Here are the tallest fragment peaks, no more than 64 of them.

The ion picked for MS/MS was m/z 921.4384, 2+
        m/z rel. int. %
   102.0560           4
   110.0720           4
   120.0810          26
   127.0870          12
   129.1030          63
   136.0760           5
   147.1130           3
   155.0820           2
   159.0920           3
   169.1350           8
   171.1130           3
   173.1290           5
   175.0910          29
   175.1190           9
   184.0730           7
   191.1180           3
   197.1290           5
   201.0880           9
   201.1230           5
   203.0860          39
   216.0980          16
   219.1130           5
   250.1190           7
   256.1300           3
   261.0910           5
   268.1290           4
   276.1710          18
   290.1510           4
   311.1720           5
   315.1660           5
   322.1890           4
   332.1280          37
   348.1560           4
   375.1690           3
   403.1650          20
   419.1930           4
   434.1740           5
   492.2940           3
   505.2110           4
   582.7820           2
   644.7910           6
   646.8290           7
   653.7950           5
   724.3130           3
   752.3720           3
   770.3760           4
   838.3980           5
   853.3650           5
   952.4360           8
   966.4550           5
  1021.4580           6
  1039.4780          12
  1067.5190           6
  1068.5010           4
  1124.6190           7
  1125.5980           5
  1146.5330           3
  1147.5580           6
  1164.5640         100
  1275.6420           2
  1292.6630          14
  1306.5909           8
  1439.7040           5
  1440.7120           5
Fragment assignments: y1+ +R = 175.12, y2+ +F = 322.19, y4+ +GI = 492.29, y6+ +C[Carbamidomethyl]W = 838.40, y7+ +Q = 966.46, y8+ +T = 1067.52, y9+ +P = 1164.56, y9++ = 582.78, y10+ +K = 1292.66, y10++ = 646.83, y11+ +F = 1439.70, b2+ +AM = 203.09, b3+ +E = 332.13, b4+ +A = 403.17, y9-H2O+ = 1146.53, y9-NH3+ = 1147.56, y10-NH3+ = 1275.64, a2+ = 175.09, a4+ = 375.17, GI internal = 171.11, AF-CO internal = 191.12, EA internal = 201.09, AF internal = 219.11, ME internal = 261.09, FK internal = 276.17, EAF internal = 348.16, imm. E = 102.06, imm. F = 120.08, imm. W = 159.09, y11+ M+1 = 1440.71
Plausible peptides:
1. AMEAFKPTQC[Carbamidomethyl]WGIFR, strong
PTMs: carbamidomethylation on C10; Molecular formula: C84H124N22O21S2; Calculated monoisotopic mass: 1840.8753 Da; Share of listed intensity explained: 60%; Bonds covered: 11 of 14; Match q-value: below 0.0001; Protein: Small ribosomal subunit protein mS29 (rsm23, Q7SD06); Precursor neutral mass: 1840.862 Da

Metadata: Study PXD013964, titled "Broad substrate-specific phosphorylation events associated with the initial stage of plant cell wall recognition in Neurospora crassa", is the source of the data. The sample under study is from Neurospora crassa. Conditions of this sample: strain: FGSC 2489; genotype: wild type; medium: Vogel's salts, pre-grown on 2% sucrose; treatment: D-xylose; dose: 2 mM; time: 2 minute. Enzyme: trypsin. Mass spectrometer: Q Exactive.